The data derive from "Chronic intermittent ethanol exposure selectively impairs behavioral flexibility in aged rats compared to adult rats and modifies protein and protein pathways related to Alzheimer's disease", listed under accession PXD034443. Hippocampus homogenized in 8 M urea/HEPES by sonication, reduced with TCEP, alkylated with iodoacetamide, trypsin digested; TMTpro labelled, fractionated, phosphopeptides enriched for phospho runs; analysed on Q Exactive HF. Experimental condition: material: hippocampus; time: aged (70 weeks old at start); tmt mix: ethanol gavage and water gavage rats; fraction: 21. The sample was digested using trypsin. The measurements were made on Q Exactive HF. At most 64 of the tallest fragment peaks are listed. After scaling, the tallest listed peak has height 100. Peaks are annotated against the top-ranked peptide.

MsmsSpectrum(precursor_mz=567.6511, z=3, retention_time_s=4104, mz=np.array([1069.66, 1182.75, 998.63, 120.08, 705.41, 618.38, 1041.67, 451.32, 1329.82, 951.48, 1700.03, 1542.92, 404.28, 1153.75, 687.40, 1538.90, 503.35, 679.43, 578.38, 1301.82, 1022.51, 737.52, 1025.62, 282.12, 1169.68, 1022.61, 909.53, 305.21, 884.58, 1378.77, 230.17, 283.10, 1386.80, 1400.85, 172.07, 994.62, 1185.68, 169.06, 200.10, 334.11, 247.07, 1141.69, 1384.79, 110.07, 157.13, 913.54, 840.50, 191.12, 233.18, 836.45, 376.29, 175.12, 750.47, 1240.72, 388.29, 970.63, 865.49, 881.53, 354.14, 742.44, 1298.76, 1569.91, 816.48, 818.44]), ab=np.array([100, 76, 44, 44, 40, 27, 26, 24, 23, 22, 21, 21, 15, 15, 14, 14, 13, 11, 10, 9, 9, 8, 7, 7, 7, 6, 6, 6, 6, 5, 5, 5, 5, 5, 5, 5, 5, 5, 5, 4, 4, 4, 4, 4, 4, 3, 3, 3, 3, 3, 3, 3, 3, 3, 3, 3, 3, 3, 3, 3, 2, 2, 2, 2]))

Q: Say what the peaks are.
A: 451.32 [y1 +K[TMTpro]], 679.43 [y3 +LD], 750.47 [y4 +A], 865.49 [y5 +D], 404.28 [b1 +[TMTpro]-V], 503.35 [b2 +V], 618.38 [b3 +D], 705.41 [b4 +S], 836.45 [b5 +M], 951.48 [b6 +D], 1022.51 [b7 +A], 687.40 [b4-H2O], 818.44 [b5-H2O], 376.29 [a1], 334.11 [int DSM], 305.21 [cleaved tag]

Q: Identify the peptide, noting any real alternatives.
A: [TMTpro]-VVDSMDALDK[TMTpro] (prob. 0.99)

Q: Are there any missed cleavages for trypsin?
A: There are none.

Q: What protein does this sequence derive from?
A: Large ribosomal subunit protein uL29m (Mrpl47, F7EW23), residues 137 to 146.

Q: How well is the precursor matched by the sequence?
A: The m/z calculates to 567.6510, so the error is +0.2 ppm.

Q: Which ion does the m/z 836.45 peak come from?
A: m/z 836.45 is assigned as b5, that is, the first 5 residues (VVDSM), charge 1+.